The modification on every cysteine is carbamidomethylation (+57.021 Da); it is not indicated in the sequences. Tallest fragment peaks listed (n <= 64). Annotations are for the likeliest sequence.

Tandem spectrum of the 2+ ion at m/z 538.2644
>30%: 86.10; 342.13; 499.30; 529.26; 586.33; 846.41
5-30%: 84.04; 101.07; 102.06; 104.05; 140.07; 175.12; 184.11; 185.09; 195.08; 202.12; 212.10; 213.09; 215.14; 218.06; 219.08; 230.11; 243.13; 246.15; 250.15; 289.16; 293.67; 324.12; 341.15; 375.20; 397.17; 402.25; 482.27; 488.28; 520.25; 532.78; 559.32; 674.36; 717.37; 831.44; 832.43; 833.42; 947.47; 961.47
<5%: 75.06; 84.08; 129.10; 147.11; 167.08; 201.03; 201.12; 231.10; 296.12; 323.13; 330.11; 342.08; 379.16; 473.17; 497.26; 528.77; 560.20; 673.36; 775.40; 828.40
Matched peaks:
m/z 175.12: y1
m/z 289.16: y2
m/z 402.25: y3
m/z 499.30: y4
m/z 250.15: y4^2+
m/z 586.33: y5
m/z 293.67: y5^2+
m/z 717.37: y6
m/z 846.41: y7
m/z 947.47: y8
m/z 230.11: b2
m/z 482.27: y4-NH3
m/z 828.40: y7-H2O
m/z 212.10: b2-H2O
m/z 213.09: b2-NH3
m/z 341.15: b3-H2O
m/z 342.13: b3-NH3
m/z 473.17: b4-NH3
m/z 560.20: b5-NH3
m/z 101.07: a1
m/z 202.12: a2
m/z 529.26: parent-H2O^2+
m/z 167.08: int SP-H2O
m/z 185.09: int SP
m/z 219.08: int MS
m/z 231.10: int TE
m/z 84.04: E-H2O immonium
m/z 86.10: L/I immonium
m/z 102.06: E immonium
m/z 104.05: M immonium
First choice: QTEMSPLNR [0.99]
Modified residues: none
Elemental formula: C43H74N14O16S
Calculated monoisotopic mass: 1074.5128 Da
Error: +1.4 ppm
Cleavages seen: 8 of 8
Neutral mass: 1074.514 Da
Order not fixed by the main ion series: none
Looks chimeric with: LEGTNAIEAR [z=2] - b2 243.13, y2 246.15, y3 375.20, y4 488.28, y5 559.32, y6 673.36, y8 831.44

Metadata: Species: Psylliodes chrysocephalus. Sample details: material: whole body, adult females (pool of 4). Protein cleavage by trypsin. MS instrument: Q Exactive | fragmentation: HCD.